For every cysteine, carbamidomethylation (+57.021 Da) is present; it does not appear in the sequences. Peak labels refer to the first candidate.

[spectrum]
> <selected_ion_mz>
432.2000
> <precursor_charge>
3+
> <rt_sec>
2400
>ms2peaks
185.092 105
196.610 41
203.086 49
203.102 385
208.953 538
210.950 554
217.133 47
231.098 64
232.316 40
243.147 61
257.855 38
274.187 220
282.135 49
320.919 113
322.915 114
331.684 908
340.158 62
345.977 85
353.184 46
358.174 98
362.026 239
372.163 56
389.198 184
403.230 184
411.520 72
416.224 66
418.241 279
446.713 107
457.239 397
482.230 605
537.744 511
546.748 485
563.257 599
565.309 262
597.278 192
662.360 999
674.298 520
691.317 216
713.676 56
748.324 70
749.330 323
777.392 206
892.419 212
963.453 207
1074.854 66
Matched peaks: 185.09 b2-H2O, 203.10 b2, 231.10 int(TE), 331.68 y5++, 389.20 y6++, 418.24 y3, 446.71 y7++, 482.23 y8++, 537.74 y9-H2O++, 546.75 y9++, 565.31 y4, 597.28 y10++, 662.36 y5, 777.39 y6, 892.42 y7, 963.45 y8
Best match: TTEADDPFKDR (confidence 0.99)
Modifications: none
Molecular formula: C54H83N15O22
Calculated mass: 1293.5837 Da
Intensity explained: 53%
Bond coverage: 8 of 10
Organism: Homo sapiens
Observed mass: 1293.578 Da

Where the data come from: Sample source (organism): Homo sapiens. The protease here was trypsin. Ions fragmented via HCD.